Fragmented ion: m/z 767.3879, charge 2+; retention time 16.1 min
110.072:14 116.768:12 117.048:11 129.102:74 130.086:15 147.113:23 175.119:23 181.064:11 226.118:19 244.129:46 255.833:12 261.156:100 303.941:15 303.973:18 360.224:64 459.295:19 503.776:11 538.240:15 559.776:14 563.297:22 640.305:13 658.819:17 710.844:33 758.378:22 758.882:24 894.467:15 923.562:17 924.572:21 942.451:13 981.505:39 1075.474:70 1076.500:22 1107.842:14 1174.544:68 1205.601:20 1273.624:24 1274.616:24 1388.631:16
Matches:
- LSQSHSNTGYVVNK - 0.99
Molecular formula: C65H104N20O23
Precursor mass error: +1.9 ppm
Matched intensity: 72%
Backbone bonds with an ion: 9 of 13
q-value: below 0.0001
Protein: Caveolae-associated protein 4 (Cavin4, A2AMM0)
Location: 75-88
Residues whose order the peaks leave open: S2-Q3, N7-Y10
Peak assignments: y(1) (147.113) | y(2) (261.156) | y(3) (360.224) | y(4) (459.295) | y(8) (894.467) | y(9) (981.505) | y(10)++ (559.776) | y(11) (1205.601) | y(13)++ (710.844) | b(6) (640.305) | b(10) (1075.474) | b(10)++ (538.240) | b(11) (1174.544) | b(12) (1273.624) | y(1)-H2O (129.102) | y(1)-NH3 (130.086) | y(2)-NH3 (244.129) | y(12)-NH3++ (658.819) | precursor-H2O++ (758.378) | precursor-NH3++ (758.882) | imm. H (110.072)

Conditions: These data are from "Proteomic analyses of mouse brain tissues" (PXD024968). Source species: Mus musculus. Proteins were proteolysed with trypsin. Spectra from Q Exactive HF, fragmentation method HCD.